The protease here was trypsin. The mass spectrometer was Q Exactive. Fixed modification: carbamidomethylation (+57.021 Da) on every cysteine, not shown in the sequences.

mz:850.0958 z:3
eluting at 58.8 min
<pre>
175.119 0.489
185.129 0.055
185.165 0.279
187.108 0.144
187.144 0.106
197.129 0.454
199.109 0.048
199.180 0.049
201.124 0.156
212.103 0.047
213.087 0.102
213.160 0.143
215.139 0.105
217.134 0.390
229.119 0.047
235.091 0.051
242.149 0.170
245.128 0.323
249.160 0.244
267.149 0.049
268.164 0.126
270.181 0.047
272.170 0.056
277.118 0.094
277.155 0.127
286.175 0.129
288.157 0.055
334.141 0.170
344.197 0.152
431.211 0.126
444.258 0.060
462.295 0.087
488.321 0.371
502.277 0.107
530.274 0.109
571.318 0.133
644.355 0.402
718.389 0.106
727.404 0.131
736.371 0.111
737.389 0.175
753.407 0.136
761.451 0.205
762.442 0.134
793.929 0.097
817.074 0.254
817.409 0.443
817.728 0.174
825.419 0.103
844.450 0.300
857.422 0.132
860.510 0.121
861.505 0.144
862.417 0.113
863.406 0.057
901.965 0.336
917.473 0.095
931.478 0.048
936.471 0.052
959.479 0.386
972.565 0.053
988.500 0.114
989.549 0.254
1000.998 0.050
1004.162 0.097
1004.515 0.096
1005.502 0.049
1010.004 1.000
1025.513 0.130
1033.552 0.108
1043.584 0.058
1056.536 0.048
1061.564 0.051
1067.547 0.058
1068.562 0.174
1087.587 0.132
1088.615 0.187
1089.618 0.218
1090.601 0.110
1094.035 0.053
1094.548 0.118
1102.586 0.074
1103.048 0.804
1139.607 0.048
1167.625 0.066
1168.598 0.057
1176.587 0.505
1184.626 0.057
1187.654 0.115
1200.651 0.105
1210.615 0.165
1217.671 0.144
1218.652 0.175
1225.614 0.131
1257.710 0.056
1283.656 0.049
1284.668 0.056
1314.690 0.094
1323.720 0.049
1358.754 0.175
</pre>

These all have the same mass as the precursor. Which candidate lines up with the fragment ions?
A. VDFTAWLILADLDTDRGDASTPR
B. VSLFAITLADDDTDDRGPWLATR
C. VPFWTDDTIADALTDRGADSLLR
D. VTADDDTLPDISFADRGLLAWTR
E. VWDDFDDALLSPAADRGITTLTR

Result: C, VPFWTDDTIADALTDRGADSLLR.

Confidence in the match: 99%
Assigned peaks: y1 at 175.119, b2 at 197.129, int. TIA-H2O at 268.164, int. TIA at 286.175, b3 at 344.197, int. PFW at 431.211, y8++ at 444.258, y4 at 488.321, b4 at 530.274, y12++ at 644.355, y14++ at 737.389, y15++ at 793.929, y22+++ at 817.074, y22+++ 13C at 817.409, y16++ at 844.450, y17++ at 901.965, y18++ at 959.479, y19-H2O++ at 1000.998, y19++ at 1010.004, y20-H2O++ at 1094.035, y20++ at 1103.048, y21++ at 1176.587